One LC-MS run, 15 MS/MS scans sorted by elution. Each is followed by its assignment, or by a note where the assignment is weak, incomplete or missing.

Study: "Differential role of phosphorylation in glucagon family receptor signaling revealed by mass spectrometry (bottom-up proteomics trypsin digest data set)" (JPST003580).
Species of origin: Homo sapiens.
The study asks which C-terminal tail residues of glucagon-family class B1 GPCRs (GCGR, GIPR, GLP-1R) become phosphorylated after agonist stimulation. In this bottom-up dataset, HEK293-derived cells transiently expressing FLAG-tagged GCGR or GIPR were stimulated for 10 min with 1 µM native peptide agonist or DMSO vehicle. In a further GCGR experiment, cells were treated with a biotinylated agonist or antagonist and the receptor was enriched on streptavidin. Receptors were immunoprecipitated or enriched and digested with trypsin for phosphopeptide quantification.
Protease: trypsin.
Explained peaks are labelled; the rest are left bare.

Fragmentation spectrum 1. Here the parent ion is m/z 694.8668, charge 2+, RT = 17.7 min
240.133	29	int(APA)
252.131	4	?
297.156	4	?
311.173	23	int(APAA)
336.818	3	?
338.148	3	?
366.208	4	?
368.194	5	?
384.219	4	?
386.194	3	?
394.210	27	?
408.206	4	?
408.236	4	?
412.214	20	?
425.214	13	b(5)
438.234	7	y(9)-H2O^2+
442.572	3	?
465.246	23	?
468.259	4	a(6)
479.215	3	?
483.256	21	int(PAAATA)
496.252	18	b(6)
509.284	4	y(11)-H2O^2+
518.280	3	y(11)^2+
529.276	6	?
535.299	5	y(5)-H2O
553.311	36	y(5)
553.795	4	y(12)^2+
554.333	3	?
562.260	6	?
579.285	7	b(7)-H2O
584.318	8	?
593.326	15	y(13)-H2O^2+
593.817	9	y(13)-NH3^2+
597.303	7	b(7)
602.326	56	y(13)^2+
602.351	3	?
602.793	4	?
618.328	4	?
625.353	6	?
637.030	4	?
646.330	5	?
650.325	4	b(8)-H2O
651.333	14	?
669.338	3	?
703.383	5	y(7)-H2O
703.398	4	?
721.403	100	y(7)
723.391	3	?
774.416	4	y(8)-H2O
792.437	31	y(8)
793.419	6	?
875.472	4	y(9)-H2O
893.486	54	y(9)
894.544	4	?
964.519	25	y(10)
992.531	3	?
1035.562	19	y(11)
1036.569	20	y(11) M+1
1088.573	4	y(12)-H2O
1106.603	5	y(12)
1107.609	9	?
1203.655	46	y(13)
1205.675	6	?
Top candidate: [Carbamidomethyl]-GAPAAATAPAPTAHK (favoured, 75%)

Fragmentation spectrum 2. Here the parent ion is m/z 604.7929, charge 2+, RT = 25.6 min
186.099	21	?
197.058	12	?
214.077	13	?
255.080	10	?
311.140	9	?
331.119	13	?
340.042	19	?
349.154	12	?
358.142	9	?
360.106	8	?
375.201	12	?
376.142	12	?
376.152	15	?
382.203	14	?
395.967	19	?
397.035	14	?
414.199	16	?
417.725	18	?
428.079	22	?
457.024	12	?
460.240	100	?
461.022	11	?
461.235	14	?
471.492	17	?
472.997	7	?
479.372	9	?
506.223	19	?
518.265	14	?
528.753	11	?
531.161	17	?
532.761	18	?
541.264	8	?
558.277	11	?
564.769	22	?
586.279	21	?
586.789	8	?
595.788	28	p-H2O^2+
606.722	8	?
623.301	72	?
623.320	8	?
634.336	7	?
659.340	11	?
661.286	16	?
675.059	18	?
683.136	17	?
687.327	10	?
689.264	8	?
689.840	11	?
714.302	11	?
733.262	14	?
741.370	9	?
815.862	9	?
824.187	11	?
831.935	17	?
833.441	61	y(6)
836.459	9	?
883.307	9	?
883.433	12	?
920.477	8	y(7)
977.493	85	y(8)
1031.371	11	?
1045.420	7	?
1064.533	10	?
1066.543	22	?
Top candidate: AC[Carbamidomethyl]GSEIM[Carbamidomethyl]QKK (outside chance, 30%) or AC[Carbamidomethyl]GSE[Carbamidomethyl]IMQKK (outside chance, 5%)

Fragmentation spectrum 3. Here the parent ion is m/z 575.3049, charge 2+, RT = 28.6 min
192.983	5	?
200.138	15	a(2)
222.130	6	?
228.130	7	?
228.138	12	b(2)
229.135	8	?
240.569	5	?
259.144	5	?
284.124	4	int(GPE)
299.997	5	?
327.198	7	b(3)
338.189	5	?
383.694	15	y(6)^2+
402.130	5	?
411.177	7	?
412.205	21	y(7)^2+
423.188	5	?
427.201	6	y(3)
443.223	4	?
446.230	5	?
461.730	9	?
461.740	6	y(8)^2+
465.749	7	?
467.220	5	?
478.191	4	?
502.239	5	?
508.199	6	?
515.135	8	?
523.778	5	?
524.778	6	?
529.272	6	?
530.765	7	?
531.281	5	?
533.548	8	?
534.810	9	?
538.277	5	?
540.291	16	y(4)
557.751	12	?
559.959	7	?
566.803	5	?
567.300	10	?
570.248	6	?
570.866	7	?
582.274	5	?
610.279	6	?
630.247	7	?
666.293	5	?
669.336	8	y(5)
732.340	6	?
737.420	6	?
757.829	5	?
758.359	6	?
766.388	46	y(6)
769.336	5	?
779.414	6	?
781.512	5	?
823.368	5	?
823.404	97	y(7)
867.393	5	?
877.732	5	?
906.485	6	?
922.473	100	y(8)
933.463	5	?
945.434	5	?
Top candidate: [Carbamidomethyl]-GLVGPELHDR (favoured, 65%)

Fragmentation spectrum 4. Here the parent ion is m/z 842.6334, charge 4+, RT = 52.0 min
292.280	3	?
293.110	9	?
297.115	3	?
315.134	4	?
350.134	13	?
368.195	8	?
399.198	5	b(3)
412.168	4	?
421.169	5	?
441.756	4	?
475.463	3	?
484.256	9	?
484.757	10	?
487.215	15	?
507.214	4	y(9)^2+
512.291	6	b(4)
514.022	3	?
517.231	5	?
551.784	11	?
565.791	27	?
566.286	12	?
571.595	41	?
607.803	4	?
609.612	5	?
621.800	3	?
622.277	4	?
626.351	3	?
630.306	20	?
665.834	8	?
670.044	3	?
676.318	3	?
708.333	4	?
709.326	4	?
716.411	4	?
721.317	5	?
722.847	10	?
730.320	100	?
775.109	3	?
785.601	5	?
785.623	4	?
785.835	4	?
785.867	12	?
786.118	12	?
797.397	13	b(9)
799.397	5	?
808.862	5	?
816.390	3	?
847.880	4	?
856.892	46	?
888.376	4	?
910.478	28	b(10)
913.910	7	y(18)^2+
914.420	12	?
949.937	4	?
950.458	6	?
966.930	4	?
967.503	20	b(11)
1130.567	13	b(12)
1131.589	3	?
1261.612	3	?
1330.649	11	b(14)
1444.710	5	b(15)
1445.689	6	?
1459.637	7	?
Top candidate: [Carbamidomethyl]-FPPLGGGGGIGYEANPGVPPATM[Oxidation]SGSMMGSDMVR (outside chance, 15%) or [Carbamidomethyl]-FPPLGGGGGIGYEANPGVPPATMSGSMM[Oxidation]GSDMVR (outside chance, 10%) or [Carbamidomethyl]-FPPLGGGGGIGYEANPGVPPATMSGSM[Oxidation]MGSDMVR (outside chance, 10%)

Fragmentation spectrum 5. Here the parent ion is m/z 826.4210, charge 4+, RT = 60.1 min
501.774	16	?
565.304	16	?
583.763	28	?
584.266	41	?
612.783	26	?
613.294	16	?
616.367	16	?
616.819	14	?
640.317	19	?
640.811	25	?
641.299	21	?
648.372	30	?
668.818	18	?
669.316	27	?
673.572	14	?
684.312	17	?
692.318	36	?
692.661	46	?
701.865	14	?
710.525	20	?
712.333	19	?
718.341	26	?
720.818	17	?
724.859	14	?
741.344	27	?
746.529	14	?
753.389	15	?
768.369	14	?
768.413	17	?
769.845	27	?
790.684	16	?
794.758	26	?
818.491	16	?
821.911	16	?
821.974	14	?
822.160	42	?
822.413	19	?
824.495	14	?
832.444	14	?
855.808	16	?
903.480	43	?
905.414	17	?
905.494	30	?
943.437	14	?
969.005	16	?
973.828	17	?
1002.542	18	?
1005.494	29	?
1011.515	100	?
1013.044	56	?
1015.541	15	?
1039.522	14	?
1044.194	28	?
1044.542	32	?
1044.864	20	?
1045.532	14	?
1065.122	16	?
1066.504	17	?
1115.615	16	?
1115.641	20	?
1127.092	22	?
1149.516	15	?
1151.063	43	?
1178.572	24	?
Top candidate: unidentified

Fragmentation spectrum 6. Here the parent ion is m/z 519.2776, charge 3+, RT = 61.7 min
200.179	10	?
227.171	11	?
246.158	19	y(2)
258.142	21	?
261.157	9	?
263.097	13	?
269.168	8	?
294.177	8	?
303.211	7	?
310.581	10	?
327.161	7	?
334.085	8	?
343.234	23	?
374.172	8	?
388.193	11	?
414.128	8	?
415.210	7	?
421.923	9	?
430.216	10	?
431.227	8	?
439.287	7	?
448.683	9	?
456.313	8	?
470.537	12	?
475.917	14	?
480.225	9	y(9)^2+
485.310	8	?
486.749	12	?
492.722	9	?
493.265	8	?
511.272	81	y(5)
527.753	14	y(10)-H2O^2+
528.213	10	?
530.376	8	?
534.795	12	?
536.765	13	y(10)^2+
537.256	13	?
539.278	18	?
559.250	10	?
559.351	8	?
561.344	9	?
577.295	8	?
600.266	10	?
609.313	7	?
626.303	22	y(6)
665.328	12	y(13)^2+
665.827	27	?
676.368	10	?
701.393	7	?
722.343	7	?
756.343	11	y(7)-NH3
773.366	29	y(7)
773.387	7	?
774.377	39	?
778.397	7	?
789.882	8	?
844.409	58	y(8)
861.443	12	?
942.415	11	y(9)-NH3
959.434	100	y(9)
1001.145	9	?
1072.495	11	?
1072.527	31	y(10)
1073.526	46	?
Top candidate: LLSGLLDAFDGHAAR (secure, 99%)

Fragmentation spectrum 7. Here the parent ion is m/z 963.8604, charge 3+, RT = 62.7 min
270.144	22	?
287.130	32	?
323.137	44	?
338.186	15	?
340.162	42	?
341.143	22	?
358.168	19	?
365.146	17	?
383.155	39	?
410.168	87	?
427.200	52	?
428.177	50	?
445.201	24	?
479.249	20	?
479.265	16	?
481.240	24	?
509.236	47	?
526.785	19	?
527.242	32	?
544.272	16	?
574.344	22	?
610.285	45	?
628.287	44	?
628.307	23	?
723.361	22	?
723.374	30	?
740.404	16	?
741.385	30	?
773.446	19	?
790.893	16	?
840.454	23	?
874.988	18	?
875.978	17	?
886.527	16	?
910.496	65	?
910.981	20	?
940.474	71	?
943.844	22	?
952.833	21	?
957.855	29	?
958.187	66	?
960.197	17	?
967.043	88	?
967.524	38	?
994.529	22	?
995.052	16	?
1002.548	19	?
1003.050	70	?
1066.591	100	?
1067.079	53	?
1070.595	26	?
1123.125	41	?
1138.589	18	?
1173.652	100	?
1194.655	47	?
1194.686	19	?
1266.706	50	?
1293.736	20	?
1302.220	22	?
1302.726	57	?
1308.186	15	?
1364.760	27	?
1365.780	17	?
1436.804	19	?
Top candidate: no reliable match

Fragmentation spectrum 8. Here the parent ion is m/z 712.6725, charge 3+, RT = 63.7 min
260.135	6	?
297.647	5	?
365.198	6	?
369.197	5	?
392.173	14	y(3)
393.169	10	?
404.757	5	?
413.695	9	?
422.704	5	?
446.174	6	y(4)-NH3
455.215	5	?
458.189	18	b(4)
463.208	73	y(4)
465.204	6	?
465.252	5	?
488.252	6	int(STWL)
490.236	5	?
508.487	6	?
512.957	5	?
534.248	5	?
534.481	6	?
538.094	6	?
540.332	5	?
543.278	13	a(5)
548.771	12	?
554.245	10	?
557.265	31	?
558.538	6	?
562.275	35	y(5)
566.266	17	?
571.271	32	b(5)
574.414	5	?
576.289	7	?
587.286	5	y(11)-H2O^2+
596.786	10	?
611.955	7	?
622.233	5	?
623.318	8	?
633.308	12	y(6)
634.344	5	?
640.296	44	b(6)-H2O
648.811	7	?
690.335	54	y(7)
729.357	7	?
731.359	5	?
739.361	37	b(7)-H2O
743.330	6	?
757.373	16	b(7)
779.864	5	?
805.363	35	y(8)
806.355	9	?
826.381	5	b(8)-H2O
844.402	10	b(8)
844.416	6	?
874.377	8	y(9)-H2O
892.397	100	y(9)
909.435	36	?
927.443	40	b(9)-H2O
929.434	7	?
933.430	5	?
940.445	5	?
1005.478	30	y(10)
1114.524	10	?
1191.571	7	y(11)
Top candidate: [Carbamidomethyl]-IGDDLSVSTWLSDGAVAGC[Carbamidomethyl]R (favoured, 65%) or IGDD[Carbamidomethyl]LSVSTWLSDGAVAGC[Carbamidomethyl]R (outside chance, 5%) or IGD[Carbamidomethyl]DLSVSTWLSDGAVAGC[Carbamidomethyl]R (outside chance, 5%)

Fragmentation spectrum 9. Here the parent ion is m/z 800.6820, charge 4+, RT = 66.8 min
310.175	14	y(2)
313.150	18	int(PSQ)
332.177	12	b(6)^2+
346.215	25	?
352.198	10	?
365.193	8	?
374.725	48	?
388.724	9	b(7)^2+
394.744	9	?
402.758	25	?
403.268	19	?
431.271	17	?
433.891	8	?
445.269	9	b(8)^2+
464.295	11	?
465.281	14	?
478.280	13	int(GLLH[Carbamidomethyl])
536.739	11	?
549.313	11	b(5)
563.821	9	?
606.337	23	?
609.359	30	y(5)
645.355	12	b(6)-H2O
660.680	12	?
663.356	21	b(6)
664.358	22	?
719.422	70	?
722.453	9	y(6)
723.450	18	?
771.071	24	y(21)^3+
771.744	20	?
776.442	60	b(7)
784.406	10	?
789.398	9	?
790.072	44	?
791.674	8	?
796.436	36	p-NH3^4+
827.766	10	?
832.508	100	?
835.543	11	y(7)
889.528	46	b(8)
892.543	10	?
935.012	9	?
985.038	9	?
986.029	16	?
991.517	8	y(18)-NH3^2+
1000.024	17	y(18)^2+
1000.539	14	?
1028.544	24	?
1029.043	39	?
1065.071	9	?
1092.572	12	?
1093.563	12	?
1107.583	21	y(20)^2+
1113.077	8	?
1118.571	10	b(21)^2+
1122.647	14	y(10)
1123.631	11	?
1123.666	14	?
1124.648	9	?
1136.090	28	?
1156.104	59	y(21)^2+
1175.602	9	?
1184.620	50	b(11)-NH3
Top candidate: AGLLH[Carbamidomethyl]NILPSQSTDLHHSVGTELLSLVYK (outside chance, 10%) or [Carbamidomethyl]-AGLLHNILPSQSTDLHHSVGTELLSLVYK (outside chance, 10%) or AGLLHNILPSQSTDLHH[Carbamidomethyl]SVGTELLSLVYK (outside chance, 5%) or AGLLHNILPSQSTDLH[Carbamidomethyl]HSVGTELLSLVYK (outside chance, 5%)

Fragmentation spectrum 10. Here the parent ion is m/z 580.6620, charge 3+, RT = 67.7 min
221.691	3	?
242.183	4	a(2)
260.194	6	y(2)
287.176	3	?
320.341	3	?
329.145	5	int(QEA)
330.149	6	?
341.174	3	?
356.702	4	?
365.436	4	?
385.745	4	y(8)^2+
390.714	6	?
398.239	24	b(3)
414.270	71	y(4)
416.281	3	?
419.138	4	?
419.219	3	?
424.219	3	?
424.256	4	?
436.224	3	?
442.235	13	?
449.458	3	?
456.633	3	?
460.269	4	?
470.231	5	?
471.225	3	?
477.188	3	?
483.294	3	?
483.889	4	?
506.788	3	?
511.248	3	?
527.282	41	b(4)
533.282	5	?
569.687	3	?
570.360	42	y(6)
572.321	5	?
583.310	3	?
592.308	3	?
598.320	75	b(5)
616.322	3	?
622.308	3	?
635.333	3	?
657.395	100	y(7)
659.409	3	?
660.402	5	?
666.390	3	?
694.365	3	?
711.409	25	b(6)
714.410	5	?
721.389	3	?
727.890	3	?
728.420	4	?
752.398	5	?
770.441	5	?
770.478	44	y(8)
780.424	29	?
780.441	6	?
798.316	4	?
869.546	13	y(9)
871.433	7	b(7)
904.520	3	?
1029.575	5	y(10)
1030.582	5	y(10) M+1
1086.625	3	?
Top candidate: [Carbamidomethyl]-VLQEALC[Carbamidomethyl]VISGVPGLK (favoured, 75%)

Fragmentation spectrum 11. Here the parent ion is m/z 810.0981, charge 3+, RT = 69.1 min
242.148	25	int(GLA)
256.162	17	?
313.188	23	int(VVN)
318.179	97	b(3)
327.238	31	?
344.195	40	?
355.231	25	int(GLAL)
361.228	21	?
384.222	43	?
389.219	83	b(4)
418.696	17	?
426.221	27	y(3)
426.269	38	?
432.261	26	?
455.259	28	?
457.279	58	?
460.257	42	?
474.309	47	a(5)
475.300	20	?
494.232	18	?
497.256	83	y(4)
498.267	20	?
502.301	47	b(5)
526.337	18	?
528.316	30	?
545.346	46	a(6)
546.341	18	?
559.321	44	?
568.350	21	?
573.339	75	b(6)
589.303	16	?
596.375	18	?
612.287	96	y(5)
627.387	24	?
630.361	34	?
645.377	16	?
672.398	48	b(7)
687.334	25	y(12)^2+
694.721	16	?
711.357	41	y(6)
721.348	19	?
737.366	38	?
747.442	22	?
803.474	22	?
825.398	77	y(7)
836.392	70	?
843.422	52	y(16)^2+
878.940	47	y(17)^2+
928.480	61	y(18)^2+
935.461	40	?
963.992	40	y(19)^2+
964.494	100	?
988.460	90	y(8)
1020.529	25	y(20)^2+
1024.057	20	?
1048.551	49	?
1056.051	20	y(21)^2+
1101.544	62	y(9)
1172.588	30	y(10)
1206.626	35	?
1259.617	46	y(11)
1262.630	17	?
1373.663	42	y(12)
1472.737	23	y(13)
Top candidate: FGLALAVAGGVVNSALYNVDAGH[Carbamidomethyl]R (favoured, 70%)

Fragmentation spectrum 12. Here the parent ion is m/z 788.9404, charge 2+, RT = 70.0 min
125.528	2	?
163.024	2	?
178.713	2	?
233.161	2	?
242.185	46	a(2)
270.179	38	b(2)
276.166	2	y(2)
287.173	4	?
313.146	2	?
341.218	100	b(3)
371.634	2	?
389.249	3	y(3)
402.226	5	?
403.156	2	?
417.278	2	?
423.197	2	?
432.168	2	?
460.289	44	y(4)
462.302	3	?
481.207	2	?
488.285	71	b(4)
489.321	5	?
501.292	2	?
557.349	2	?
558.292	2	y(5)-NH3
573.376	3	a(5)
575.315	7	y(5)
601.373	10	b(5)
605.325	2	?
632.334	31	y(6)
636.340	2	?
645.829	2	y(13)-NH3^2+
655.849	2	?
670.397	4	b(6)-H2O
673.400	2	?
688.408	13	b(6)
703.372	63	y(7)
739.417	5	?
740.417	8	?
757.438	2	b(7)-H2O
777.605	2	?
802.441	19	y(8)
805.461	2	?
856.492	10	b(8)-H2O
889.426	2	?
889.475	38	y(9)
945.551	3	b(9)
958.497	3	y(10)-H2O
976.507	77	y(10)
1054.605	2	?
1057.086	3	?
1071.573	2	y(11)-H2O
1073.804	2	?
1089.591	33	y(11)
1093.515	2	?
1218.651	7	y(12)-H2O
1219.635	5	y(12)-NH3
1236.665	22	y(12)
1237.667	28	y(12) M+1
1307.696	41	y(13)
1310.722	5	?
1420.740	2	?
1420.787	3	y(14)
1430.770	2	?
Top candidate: [Carbamidomethyl]-VLAFLSSVAGDALTR (favoured, 75%)

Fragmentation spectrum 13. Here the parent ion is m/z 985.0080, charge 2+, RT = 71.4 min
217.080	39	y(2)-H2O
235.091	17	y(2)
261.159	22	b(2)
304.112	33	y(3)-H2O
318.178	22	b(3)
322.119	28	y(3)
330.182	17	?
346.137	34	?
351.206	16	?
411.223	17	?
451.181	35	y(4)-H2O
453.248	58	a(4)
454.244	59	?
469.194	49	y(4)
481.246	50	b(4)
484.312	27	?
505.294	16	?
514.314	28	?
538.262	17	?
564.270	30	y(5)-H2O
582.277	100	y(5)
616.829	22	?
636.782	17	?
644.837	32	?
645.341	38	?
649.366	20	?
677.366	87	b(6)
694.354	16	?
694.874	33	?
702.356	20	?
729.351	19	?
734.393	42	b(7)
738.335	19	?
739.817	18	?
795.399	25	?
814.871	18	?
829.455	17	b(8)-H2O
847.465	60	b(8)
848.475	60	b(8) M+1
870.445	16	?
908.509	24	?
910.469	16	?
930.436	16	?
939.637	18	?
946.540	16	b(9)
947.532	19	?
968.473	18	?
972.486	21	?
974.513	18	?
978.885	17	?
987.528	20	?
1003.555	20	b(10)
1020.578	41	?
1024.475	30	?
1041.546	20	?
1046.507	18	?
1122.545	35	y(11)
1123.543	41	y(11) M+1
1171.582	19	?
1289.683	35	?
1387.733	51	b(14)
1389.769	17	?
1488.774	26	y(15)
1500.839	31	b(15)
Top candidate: IFGYPVGIVGNNGVLFSES (secure, 99%)

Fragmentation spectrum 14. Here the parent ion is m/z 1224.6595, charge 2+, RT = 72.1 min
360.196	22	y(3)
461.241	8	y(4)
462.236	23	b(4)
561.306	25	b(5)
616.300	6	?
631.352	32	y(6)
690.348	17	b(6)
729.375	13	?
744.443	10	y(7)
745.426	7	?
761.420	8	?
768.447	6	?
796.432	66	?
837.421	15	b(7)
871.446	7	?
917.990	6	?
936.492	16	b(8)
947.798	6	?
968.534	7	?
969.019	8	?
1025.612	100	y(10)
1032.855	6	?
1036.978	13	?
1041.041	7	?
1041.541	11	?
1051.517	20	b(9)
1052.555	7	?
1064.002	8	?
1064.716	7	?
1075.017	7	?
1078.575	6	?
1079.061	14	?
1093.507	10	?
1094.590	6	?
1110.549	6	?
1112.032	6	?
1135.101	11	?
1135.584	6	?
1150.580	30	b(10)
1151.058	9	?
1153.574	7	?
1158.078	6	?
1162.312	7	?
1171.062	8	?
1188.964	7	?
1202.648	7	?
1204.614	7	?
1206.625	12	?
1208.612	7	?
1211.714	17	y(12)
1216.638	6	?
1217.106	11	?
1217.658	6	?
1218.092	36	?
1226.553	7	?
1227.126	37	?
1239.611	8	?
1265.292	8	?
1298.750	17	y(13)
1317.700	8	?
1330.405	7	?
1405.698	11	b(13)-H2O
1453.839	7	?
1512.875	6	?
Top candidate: [Carbamidomethyl]-GIAYVEFVDVSSVPLAIGLTGQR (favoured, 75%)

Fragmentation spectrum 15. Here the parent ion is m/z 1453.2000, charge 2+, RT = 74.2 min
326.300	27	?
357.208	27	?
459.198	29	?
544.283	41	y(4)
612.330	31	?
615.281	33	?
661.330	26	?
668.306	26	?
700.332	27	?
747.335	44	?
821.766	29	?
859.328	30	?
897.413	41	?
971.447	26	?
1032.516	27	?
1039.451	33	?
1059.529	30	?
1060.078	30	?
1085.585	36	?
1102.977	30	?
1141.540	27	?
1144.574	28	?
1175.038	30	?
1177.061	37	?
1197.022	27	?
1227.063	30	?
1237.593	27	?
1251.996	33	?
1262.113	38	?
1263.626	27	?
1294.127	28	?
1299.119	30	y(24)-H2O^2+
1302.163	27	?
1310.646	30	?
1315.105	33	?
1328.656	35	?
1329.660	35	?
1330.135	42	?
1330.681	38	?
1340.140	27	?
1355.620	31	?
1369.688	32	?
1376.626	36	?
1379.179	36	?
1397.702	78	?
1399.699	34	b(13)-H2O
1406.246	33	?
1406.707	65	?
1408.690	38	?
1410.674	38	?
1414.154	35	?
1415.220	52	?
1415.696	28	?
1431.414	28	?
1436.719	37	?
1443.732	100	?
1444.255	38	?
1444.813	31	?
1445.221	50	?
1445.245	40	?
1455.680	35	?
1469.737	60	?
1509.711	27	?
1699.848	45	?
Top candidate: SSDPLSLFQELSLGSSSGSNGFYSYFK picked at isotope +1 (uncertain, 50%) or SSDPLSLFQELSLGSSSGSN[Deamidated]GFYSYFK (outside chance, 10%)